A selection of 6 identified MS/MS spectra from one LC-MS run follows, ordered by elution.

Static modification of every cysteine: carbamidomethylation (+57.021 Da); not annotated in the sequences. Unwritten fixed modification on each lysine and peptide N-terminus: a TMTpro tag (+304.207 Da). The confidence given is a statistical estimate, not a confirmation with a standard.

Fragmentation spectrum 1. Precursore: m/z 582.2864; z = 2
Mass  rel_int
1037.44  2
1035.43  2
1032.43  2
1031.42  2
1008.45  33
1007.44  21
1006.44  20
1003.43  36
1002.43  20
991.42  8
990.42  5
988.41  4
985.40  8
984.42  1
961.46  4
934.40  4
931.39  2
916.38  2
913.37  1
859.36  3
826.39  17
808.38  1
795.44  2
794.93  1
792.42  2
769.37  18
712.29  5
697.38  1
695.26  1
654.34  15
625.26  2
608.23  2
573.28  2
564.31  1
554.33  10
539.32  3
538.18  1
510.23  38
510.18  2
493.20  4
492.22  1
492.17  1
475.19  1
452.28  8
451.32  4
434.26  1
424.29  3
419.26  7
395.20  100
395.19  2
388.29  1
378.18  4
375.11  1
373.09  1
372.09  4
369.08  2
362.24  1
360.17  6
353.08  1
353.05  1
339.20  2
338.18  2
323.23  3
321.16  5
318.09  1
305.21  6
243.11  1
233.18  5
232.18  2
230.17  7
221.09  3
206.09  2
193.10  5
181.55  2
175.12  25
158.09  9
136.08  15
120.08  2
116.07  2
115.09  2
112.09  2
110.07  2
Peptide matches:
1. FSDDGYR	0.99
Explained intensity: 54%; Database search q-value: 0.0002; Protein: Frizzled-7 (Fzd7, Q61090)
Assigned peaks:
112.09 → Imm-R-NH3
120.08 → Imm-F
136.08 → Imm-Y
158.09 → y1-NH3
175.12 → y1
193.10 → internal GY-CO
221.09 → internal GY
305.21 → tag ion
318.09 → internal SDD
321.16 → y2-NH3
338.18 → y2
375.11 → internal SDDG
378.18 → y3-NH3
395.20 → y3
424.29 → a1
452.28 → b1
492.22 → y4-H2O
493.20 → y4-NH3
510.23 → y4
539.32 → b2
573.28 → prec-H2O 2+
608.23 → y5-NH3
625.26 → y5
654.34 → b3
695.26 → y6-NH3
712.29 → y6
769.37 → b4
808.38 → b5-H2O
826.39 → b5

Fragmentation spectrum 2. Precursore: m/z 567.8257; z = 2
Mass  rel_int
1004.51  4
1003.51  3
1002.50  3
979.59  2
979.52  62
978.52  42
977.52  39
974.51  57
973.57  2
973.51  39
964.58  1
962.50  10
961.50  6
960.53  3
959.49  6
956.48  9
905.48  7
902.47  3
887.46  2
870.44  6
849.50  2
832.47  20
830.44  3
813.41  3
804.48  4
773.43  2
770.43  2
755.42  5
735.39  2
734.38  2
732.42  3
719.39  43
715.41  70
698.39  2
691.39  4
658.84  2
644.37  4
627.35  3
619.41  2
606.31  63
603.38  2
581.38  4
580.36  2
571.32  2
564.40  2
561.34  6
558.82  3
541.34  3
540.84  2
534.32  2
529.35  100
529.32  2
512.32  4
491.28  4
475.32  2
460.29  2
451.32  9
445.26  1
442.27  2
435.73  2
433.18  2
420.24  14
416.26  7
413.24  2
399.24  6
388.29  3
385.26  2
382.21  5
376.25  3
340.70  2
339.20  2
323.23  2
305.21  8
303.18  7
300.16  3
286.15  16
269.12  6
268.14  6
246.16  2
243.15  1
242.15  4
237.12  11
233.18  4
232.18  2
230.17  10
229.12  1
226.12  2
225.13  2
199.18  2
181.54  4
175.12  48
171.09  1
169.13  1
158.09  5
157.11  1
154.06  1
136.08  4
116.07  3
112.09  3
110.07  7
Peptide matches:
1. DADLLQR	0.99
Explained intensity: 49%; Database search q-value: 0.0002
Assigned peaks:
112.09 → Imm-R-NH3
157.11 → y1-H2O
158.09 → y1-NH3
175.12 → y1
229.12 → internal DL
242.15 → internal LQ
286.15 → y2-NH3
300.16 → internal ADL
303.18 → y2
305.21 → tag ion
399.24 → y3-NH3
413.24 → internal ADLL
416.26 → y3
420.24 → b1
491.28 → b2
512.32 → y4-NH3
529.35 → y4
558.82 → prec-H2O 2+
606.31 → b3
627.35 → y5-NH3
644.37 → y5
691.39 → a4
698.39 → y6-NH3
715.41 → y6
719.39 → b4
804.48 → a5
832.47 → b5
960.53 → b6

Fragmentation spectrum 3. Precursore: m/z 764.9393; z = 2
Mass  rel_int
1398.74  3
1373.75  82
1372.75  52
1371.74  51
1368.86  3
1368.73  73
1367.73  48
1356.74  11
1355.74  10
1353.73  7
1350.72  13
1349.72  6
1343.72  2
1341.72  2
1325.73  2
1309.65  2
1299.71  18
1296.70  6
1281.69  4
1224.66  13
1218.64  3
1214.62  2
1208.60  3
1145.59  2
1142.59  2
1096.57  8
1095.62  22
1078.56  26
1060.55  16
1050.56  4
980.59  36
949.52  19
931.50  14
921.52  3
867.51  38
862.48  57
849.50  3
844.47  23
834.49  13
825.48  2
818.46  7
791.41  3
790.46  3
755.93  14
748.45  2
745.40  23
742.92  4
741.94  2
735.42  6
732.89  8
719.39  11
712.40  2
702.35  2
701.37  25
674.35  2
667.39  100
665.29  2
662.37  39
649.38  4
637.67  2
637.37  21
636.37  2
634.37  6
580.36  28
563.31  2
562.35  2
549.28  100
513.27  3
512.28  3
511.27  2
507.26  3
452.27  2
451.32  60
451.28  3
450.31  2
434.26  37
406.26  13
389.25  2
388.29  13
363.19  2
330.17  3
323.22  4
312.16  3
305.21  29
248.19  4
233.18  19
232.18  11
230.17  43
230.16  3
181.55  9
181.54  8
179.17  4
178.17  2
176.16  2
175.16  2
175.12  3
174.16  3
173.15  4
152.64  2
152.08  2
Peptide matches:
1. EDLTVSEK	0.99
Explained intensity: 51%; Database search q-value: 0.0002; Protein: GRAM domain-containing protein 4 (Gramd4, Q8CB44)
Assigned peaks:
305.21 → tag ion
312.16 → internal DLT-H2O
330.17 → internal DLT
406.26 → a1
434.26 → b1
451.32 → y1
549.28 → b2
562.35 → y2-H2O
580.36 → y2
634.37 → a3
649.38 → y3-H2O
662.37 → b3
667.39 → y3
745.40 → b4-H2O
748.45 → y4-H2O
755.93 → prec-H2O 2+
834.49 → a5
844.47 → b5-H2O
849.50 → y5-H2O
862.48 → b5
867.51 → y5
921.52 → a6
931.50 → b6-H2O
949.52 → b6
980.59 → y6
1050.56 → a7
1060.55 → b7-H2O
1078.56 → b7
1095.62 → y7

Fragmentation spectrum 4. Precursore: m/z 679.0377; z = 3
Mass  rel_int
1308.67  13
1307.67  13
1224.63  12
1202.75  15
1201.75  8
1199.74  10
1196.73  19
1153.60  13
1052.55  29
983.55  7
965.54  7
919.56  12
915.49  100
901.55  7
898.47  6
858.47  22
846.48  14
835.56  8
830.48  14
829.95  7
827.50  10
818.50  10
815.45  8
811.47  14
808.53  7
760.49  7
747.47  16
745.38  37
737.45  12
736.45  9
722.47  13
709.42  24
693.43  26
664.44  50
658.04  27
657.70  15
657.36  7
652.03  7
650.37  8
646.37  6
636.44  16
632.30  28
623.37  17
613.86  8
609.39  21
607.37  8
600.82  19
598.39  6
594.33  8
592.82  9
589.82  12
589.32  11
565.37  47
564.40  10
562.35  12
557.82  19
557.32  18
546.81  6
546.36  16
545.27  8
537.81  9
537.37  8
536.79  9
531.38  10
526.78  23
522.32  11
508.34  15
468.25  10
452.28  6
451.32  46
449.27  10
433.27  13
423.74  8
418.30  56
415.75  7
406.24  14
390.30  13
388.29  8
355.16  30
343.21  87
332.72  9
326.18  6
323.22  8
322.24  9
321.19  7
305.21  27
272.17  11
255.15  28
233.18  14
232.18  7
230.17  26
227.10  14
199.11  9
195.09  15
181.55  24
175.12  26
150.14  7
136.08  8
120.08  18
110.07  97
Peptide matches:
1. IFVM(ox)ATHGLLSSDAPR	0.99
Explained intensity: 54%; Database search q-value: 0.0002; Protein: Phosphoribosyl pyrophosphate synthase-associated protein 2 (Prpsap2, Q8R574)
Assigned peaks:
110.07 → Imm-H
120.08 → Imm-F
175.12 → y1
195.09 → internal HG
255.15 → y2-NH3
272.17 → y2
305.21 → tag ion
326.18 → y3-NH3
343.21 → y3
390.30 → a1
418.30 → b1
526.78 → y10 2+
537.37 → a2
545.27 → y5
565.37 → b2
589.32 → b8 2+
589.82 → b8 2+ iso1
632.30 → y6
636.44 → a3
657.70 → prec-CH4SO 3+
658.04 → prec-CH4SO 3+ iso1
664.44 → b3
745.38 → y7
747.47 → b4-CH4SO
811.47 → b4
858.47 → y8
915.49 → y9
919.56 → b6-CH4SO
965.54 → b6-H2O
983.55 → b6
1052.55 → y10
1153.60 → y11
1224.63 → y12
1307.67 → y13-CH4SO
1308.67 → y13-CH4SO iso1

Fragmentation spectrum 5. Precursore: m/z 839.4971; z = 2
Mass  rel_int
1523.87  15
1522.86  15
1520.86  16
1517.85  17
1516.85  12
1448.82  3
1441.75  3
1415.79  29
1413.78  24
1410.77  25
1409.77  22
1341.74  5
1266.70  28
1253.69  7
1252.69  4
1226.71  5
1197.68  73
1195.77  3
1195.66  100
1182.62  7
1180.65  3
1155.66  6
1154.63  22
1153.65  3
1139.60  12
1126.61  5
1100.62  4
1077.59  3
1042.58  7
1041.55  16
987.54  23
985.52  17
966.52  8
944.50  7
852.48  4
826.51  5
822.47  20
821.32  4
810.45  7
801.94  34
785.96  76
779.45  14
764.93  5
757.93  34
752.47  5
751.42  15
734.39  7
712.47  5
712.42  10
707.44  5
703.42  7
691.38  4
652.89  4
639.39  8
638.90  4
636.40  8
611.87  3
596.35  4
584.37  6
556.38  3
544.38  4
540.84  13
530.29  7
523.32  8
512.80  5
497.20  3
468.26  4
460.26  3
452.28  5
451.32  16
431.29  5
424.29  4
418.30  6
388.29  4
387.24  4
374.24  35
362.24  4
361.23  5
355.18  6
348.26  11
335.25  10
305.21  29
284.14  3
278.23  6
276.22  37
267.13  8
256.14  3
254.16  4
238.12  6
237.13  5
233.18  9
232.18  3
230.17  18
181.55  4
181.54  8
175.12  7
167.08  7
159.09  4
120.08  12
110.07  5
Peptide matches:
1. FAISENPLITLR	0.90
Explained intensity: 9%; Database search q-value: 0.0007; Protein: Disintegrin and metalloproteinase domain-containing protein 22 (Adam22, Q9R1V6)
Assigned peaks:
120.08 → Imm-F
175.12 → y1
305.21 → tag ion
424.29 → a1
452.28 → b1
523.32 → b2
636.40 → b3
712.47 → y6
826.51 → y7
852.48 → b5
966.52 → b6
1042.58 → y9
1226.71 → y11

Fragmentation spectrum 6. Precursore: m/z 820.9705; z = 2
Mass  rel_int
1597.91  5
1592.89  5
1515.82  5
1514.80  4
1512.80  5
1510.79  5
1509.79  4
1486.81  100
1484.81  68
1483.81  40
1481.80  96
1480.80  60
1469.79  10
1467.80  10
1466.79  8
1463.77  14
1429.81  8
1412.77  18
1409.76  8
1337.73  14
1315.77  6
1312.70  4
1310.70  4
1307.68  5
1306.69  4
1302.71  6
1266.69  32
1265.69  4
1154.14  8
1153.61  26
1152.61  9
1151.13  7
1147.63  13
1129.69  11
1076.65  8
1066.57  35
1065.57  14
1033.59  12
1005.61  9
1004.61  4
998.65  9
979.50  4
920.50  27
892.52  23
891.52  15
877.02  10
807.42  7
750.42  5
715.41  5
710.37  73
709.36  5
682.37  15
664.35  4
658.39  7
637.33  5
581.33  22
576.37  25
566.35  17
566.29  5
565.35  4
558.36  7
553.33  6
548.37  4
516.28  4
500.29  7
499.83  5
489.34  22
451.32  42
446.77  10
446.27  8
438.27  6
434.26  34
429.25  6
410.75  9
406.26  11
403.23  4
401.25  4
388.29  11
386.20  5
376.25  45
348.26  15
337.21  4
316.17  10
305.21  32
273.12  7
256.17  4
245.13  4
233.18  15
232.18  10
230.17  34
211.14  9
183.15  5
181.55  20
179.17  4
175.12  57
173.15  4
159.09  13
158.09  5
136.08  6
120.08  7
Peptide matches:
1. ALSPFAIAYLDR	0.99
Explained intensity: 20%; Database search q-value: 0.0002; Protein: Transmembrane protein 214 (Tmem214, Q8BM55)
Assigned peaks:
120.08 → Imm-F
136.08 → Imm-Y
158.09 → y1-NH3
175.12 → y1
273.12 → y2-NH3
305.21 → tag ion
348.26 → a1
376.25 → b1
386.20 → y3-NH3
403.23 → y3
489.34 → b2
548.37 → a3
558.36 → b3-H2O
566.29 → y4
576.37 → b3
637.33 → y5
750.42 → y6
891.52 → b6
1004.61 → b7
1065.57 → y9
1152.61 → y10
1265.69 → y11
Looks chimeric with: EFEPLLNWMKDK/3 at m/z 821.47, with y1 451.32, y2 566.35, b2 581.33, b3 710.37, b4 807.42, b5 920.50, y3 998.65, b6 1033.59, y4 1129.69, b7 1147.63, y5 1315.77, y6 1429.81

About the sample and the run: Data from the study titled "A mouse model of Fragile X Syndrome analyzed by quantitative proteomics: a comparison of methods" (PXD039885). Sampled organism(s): Mus musculus. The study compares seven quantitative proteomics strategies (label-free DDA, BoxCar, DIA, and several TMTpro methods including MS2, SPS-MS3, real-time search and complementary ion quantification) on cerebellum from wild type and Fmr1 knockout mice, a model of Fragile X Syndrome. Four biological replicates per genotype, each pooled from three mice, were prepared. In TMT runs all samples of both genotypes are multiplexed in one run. Sample conditions: material: cerebellum; tmt mix: wild type and Fmr1 knockout. Protease for the digest: trypsin. Fragment spectra were generated by HCD and measured on Orbitrap Eclipse.